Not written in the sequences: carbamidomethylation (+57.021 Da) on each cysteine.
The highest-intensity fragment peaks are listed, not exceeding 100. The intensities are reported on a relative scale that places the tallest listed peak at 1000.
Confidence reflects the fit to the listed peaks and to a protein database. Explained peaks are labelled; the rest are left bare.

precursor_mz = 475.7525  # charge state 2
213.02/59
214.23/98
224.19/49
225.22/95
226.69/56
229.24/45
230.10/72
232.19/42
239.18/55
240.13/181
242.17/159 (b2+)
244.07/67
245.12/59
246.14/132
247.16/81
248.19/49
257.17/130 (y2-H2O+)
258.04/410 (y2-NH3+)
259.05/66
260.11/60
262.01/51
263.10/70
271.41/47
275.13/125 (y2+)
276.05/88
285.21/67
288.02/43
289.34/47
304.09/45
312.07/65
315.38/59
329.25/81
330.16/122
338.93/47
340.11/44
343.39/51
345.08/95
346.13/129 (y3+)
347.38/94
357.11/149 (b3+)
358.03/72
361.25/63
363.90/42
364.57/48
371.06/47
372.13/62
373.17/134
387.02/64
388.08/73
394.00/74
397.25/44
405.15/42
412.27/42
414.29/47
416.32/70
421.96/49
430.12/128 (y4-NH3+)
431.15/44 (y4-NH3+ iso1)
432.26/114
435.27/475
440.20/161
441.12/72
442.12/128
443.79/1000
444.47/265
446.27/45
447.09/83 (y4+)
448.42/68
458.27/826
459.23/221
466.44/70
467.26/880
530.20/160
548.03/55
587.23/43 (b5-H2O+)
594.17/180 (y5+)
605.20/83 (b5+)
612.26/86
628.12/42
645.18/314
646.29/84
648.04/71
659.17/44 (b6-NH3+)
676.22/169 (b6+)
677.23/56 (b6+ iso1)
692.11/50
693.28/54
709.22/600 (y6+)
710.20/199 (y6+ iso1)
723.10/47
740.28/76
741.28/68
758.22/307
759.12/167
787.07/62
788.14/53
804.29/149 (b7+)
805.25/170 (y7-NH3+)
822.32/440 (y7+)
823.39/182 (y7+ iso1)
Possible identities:
#1 KIDM[+15.9949]TAQK (high)
Modified residues: oxidation on M4
Share of listed intensity explained: 28%
Cleavages seen: 7 of 7
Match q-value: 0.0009
Protein: Uncharacterized protein YuaE (yuaE, O32078)
Location: 43-50
Organism: Bacillus subtilis
Measured neutral mass: 949.490 Da

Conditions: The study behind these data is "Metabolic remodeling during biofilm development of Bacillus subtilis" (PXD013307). Species: Bacillus subtilis subsp. subtilis NCIB 3610 = ATCC 6051 = DSM 10. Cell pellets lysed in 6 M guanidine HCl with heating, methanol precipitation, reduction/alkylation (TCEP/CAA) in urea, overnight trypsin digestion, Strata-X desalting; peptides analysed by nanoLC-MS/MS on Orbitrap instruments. The sample: strain: NCIB 3610; material: pellicle biofilm cells; time: 28 h. enzyme=trypsin. Acquired with HCD fragmentation. Fragment masses are of low resolution, good to about 0.5 m/z.